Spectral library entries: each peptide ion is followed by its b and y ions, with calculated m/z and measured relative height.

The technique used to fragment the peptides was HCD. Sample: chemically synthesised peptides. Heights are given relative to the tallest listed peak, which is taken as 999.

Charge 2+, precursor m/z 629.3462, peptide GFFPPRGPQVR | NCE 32
175.119 [999] y_1+
205.097 [285] b_2+
352.166 [136] b_3+
405.241 [195] y_7++
453.767 [409] y_8++
527.301 [108] y_9++
556.320 [188] y_5+
702.372 [77] b_6+
984.505 [104] b_9+
1083.573 [230] b_10+

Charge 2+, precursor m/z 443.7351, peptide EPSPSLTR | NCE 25
175.119 [89] y_1+
227.103 [21] b_2+
238.645 [4] y_4++
276.167 [423] y_2+
287.171 [999] y_5++
314.135 [6] b_3+
330.687 [524] y_6++
379.214 [72] y_7++
389.251 [192] y_3+
476.283 [340] y_4+
573.336 [532] y_5+
660.367 [535] y_6+
757.420 [4] y_7+

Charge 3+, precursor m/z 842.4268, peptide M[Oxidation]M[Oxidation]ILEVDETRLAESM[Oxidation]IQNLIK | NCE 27
147.113 [75] y_1+
260.197 [63] y_2+
295.078 [559] b_2+
373.281 [30] y_3+
408.162 [440] b_3+
481.771 [5] y_8++
487.324 [31] y_4+
521.246 [168] b_4+
615.382 [40] y_5+
625.791 [25] b_10++
650.289 [96] b_5+
682.333 [24] b_11++
716.403 [11] y_12++
717.852 [37] b_12++
728.466 [27] y_6+
749.357 [37] b_6+
766.927 [121] y_13++
782.373 [40] b_13++
825.889 [23] b_14++
831.448 [149] y_14++
864.384 [19] b_7+
875.502 [8] y_7+
888.962 [291] y_15++
899.407 [7] b_15++
938.496 [414] y_16++
962.534 [77] y_8+
1003.017 [693] y_17++
1019.978 [10] b_17++
1059.559 [999] y_18++
1077.000 [20] b_18++
1091.577 [48] y_9+
1116.101 [599] y_19++
1133.542 [21] b_19++
1162.614 [41] y_10+
1189.619 [58] y_20++
1275.698 [9] y_11+

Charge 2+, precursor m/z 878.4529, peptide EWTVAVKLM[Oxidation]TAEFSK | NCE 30
147.113 [781] y_1+
234.145 [999] y_2+
316.129 [765] b_2+
381.213 [613] y_3+
417.177 [535] b_3+
510.256 [395] y_4+
516.245 [231] b_4+
535.781 [248] y_9++
587.282 [400] b_5+
682.341 [300] y_6+

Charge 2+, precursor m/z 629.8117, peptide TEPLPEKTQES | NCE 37
106.050 [48] y_1+
231.098 [613] b_2+
235.092 [27] y_2+
328.150 [134] b_3+
363.151 [33] y_3+
409.698 [467] y_7++
441.234 [24] b_4+
464.199 [43] y_4+
466.240 [43] y_8++
514.767 [12] y_9++
592.294 [247] y_5+
721.336 [89] y_6+
795.425 [5] b_7+
818.389 [999] y_7+
896.472 [5] b_8+
931.473 [60] y_8+
1024.531 [3] b_9+
1028.526 [69] y_9+

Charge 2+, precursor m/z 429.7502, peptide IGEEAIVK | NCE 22
147.113 [42] y_1+
171.113 [144] b_2+
246.181 [42] y_2+
300.155 [27] b_3+
344.697 [7] y_6++
359.265 [12] y_3+
373.208 [3] y_7++
430.302 [27] y_4+
500.235 [28] b_5+
559.345 [76] y_5+
613.319 [16] b_6+
688.388 [247] y_6+
712.388 [11] b_7+
745.409 [999] y_7+

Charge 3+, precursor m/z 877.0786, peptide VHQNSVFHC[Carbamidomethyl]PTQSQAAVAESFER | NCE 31
175.119 [355] y_1+
226.119 [277] y_3++
237.135 [139] b_2+
451.230 [76] y_3+
538.262 [478] y_4+
566.268 [133] b_5+
667.305 [435] y_5+
718.330 [229] b_12++
738.342 [999] y_6+
761.846 [279] b_13++
825.876 [174] b_14++
837.410 [632] y_7+
861.394 [311] b_15++
896.913 [195] b_16++
908.447 [892] y_8+
979.484 [967] y_9+
1107.543 [465] y_10+
1194.575 [699] y_11+
1322.634 [180] y_12+

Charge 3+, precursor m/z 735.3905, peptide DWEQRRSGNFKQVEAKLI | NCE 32
132.102 [122] y_1+
245.186 [414] y_2+
302.114 [69] b_2+
373.281 [136] y_3+
436.212 [38] b_6++
444.318 [67] y_4+
565.260 [32] b_9++
638.794 [127] b_10++
702.842 [252] b_11++
715.316 [26] b_5+
766.871 [204] b_12++
816.406 [194] b_13++
880.927 [999] b_14++
916.445 [728] b_15++
980.493 [640] b_16++
1037.035 [33] b_17++

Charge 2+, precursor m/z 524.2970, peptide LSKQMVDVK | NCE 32
147.113 [393] y_1+
201.123 [84] b_2+
246.181 [999] y_2+
329.218 [44] b_3+
344.197 [35] b_6++
361.208 [126] y_3+
401.710 [26] b_7++
424.239 [248] y_7++
457.277 [123] b_4+
460.277 [86] y_4+
467.755 [375] y_8++
588.317 [57] b_5+
591.317 [220] y_5+
687.386 [46] b_6+
719.376 [334] y_6+
802.413 [218] b_7+
847.471 [188] y_7+
901.481 [31] b_8+
934.503 [174] y_8+

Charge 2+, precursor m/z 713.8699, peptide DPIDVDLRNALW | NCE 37
205.097 [224] y_1+
213.087 [584] b_2+
318.181 [50] y_2+
326.171 [304] b_3+
441.198 [337] b_4+
462.743 [29] b_8++
519.764 [33] b_9++
540.266 [66] b_5+
555.283 [12] b_10++
655.293 [12] b_6+
659.362 [114] y_5+
768.377 [25] b_7+
772.446 [999] y_6+
887.473 [393] y_7+
924.479 [39] b_8+
986.542 [290] y_8+
1038.521 [52] b_9+
1101.569 [682] y_9+
1109.559 [105] b_10+
1214.653 [171] y_10+
1222.643 [35] b_11+

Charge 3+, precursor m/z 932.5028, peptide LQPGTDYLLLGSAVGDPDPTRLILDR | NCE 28
175.119 [158] y_1+
242.150 [813] b_2+
290.146 [6] y_2+
396.224 [7] b_4+
403.230 [6] y_3+
492.303 [213] y_8++
598.343 [642] y_10++
612.299 [4] b_6+
629.398 [5] y_5+
655.857 [10] y_11++
684.367 [38] y_12++
733.902 [31] y_13++
769.420 [37] y_14++
775.362 [6] b_7+
812.936 [63] y_15++
841.447 [364] y_16++
888.446 [9] b_8+
897.989 [209] y_17++
954.531 [149] y_18++
983.600 [79] y_8+
1001.530 [6] b_9+
1011.073 [82] y_19++
1092.605 [100] y_20++
1114.614 [4] b_10+
1150.118 [45] y_21++
1195.679 [165] y_10+
1200.642 [35] y_22++
1229.153 [46] y_23++
1277.679 [999] y_24++